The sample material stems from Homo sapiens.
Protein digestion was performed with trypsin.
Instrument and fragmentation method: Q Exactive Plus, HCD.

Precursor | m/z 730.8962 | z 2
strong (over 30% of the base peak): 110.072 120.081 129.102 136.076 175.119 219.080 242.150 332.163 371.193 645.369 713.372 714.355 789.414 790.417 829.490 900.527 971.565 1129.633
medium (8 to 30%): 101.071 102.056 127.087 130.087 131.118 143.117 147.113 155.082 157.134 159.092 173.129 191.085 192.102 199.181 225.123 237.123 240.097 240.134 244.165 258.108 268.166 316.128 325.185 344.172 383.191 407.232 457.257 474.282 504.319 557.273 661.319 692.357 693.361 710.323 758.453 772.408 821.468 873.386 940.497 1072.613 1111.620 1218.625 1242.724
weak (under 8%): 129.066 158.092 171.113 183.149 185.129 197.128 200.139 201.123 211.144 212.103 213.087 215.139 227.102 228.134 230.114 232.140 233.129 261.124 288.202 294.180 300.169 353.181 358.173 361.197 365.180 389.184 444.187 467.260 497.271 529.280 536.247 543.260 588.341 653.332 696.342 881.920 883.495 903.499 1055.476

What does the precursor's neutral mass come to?
M = (m/z − 1.00728) × 2 = 1459.778 Da.

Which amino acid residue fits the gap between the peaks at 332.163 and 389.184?
That is a gap of 57.021, so it matches glycine (G) (residue mass 57.021).

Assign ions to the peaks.
b2-CH4SO at 155.082; y1-NH3 at 158.092; y1 at 175.119; a2 at 191.085; internal-GTA-H2O at 212.103; b2 at 219.080; internal-GTA at 230.114; internal-ALG at 242.150; b3-CH4SO at 268.166; y2 at 288.202; b4-CH4SO at 325.185; b3 at 332.163; internal-GSNV at 358.173; b4 at 389.184; b6-CH4SO at 497.271; b6-H2O at 543.260; y5 at 588.341; y6 at 645.369; y7 at 758.453; y8 at 829.490; y9-NH3 at 883.495; y9 at 900.527; y10 at 971.565; y11 at 1072.613; y12-H2O at 1111.620; y12 at 1129.633; y13 at 1242.724

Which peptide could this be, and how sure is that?
M[Oxidation]ALGTAAALGSNVIR
Assignment confidence: 99%

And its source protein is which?
Melanophilin (MLPH, Q9BV36), residues 285 to 299.

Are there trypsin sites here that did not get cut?
No.

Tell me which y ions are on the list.
y1, y2, y5, y6, y7, y8, y9, y10, y11, y12 and y13.

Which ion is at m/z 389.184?
The peak at m/z 389.184 belongs to b4, i.e. the first 4 residues (MALG), charge 1+.